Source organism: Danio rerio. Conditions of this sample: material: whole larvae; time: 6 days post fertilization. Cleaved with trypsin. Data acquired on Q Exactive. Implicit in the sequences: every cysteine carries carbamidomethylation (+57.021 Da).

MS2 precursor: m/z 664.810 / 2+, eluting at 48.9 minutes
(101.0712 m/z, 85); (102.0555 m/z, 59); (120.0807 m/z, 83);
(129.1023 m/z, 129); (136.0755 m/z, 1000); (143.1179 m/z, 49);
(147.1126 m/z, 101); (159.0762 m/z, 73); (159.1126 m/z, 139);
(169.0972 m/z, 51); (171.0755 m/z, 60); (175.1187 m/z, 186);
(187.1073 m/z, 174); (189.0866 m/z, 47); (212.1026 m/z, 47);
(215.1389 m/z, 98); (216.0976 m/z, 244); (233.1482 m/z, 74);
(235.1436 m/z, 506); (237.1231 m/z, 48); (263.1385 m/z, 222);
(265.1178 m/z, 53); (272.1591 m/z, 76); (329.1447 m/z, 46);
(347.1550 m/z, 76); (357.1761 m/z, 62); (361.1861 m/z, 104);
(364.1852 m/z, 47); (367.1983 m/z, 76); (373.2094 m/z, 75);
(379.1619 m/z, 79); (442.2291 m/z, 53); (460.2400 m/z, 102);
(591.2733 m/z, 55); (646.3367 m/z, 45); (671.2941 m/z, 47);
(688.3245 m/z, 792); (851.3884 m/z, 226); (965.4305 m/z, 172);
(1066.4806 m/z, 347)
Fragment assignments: {"175.12": "y1", "361.19": "y3", "591.27": "y5", "688.32": "y6", "851.39": "y7", "965.43": "y8", "1066.48": "y9", "263.14": "b2", "364.19": "b3", "671.29": "y6-NH3", "235.14": "a2", "216.10": "internal-TN", "237.12": "internal-YT-CO", "265.12": "internal-YT", "379.16": "internal-YTN", "102.06": "E immonium", "136.08": "Y immonium"}
Plausible peptides:
1) VYTNYPTEGER: 99%
Calculated mass: 1327.6044 Da | Share of listed intensity explained: 70% | Bond coverage: 7 of 10 | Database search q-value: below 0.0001 | Organism: Danio rerio | Measured neutral mass: 1327.605 Da | Stretches of unproven order: V1-Y2, T7-E8, G9-E10